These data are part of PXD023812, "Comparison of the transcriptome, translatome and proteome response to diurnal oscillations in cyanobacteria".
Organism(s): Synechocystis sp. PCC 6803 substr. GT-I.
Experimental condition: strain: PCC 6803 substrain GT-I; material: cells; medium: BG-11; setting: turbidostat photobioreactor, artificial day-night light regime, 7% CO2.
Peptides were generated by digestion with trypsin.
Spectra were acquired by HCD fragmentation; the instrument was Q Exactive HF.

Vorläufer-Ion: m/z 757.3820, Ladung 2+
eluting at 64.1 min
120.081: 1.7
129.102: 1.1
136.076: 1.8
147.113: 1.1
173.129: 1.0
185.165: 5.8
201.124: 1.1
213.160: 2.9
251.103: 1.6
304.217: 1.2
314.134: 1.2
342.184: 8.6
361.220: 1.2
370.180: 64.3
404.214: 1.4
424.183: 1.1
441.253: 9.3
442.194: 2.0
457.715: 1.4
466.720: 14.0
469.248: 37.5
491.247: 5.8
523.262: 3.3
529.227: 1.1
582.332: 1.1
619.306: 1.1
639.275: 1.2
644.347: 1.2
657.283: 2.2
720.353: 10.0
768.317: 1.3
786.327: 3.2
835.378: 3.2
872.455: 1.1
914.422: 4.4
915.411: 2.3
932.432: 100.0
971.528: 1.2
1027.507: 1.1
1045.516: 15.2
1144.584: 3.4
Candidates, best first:
  C(+39.99)LIVIPDTQSQEK, probability 0.70
  something else, probability 0.30
Observed mass: 1512.749 Da
Fragment annotation: 932.43 = y8; 370.18 = b3; 469.25 = b4; 1045.52 = y9; 466.72 = y8(2+); 720.35 = y6; 441.25 = a4; 342.18 = a3; 491.25 = y4; 185.17 = IV-28 internal; 914.42 = y8-18; 1144.58 = y10; 523.26 = y9(2+); 835.38 = y7; 213.16 = IV internal; 915.41 = y8-17; 657.28 = PDTQSQ internal; 442.19 = PDTQ internal; 404.21 = y3; 457.72 = y8-18(2+); 314.13 = PDT internal; 619.31 = y5; 1027.51 = y9-18; 529.23 = PDTQS internal; 147.11 = y1; 582.33 = b5; 129.10 = y1-18